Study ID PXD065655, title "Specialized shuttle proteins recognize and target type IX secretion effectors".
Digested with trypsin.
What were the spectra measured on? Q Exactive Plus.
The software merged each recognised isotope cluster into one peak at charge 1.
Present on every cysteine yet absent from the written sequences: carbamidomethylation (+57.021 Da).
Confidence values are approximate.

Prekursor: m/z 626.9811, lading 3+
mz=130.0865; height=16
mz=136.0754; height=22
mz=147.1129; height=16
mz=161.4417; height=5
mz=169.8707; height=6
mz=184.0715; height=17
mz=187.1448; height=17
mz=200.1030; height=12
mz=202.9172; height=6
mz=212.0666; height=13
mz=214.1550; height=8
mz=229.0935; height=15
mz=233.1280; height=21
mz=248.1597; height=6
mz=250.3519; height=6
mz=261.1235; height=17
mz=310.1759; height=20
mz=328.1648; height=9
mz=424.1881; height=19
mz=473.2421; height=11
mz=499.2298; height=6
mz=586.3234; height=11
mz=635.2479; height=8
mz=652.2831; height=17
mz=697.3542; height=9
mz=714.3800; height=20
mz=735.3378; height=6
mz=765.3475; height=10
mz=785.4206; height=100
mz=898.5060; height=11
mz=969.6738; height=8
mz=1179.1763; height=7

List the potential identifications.
NNPYYLDTLAQLYYK, 99%

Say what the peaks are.
130.09 = y1-NH3+ | 136.08 = Imm-Y | 147.11 = y1+ | 200.10 = AQ internal | 212.07 = b2-NH3+ | 229.09 = b2+ | 233.13 = PY-CO internal | 261.12 = PY internal | 310.18 = y2+ | 424.19 = PYY internal | 473.24 = y3+ | 586.32 = y4+ | 635.25 = b5-NH3+ | 697.35 = y5-NH3+ | 714.38 = y5+ | 765.35 = b6+ | 785.42 = y6+ | 898.51 = y7+